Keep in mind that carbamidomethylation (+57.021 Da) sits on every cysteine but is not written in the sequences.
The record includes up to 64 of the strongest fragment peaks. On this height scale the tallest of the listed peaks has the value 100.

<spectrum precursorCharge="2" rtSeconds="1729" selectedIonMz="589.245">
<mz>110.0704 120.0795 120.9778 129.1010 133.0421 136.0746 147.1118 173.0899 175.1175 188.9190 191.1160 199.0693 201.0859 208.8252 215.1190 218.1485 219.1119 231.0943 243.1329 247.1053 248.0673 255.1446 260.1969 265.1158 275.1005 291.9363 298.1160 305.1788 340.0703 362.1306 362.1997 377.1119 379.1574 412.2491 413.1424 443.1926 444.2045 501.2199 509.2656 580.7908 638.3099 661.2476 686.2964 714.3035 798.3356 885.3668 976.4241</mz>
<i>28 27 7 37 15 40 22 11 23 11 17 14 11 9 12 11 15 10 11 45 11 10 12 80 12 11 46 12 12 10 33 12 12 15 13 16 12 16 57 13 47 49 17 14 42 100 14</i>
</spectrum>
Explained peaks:
ion	m/z
y1	147.1118
y2	218.1485
y3	305.1788
y4	362.1997
y5	509.2656
y6	638.3099
y7	798.3356
y8	885.3668
y8++	443.1926
y1-H2O	129.1010
b2-H2O	275.1005
b3-H2O	362.1306
a2	265.1158
internal SC	248.0673
internal SCE	377.1119
F immonium	120.0795
C(cam) immonium	133.0421
Y immonium	136.0746
Peptide call: EYSCEFGSAK
Confidence: confident, 99%
Cleavages seen: 8 of 9; Protein: Isoform B of Solute carrier family 25 member 3 (SLC25A3, Q00325-2); Organism: Homo sapiens; Peptide ends: one end was not made by the enzyme

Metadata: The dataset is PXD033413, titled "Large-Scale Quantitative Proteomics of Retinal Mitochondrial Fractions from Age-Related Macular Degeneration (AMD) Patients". Sample organism: Homo sapiens. Peptides were generated by digestion with trypsin. The peptides were measured on Orbitrap Fusion Lumos.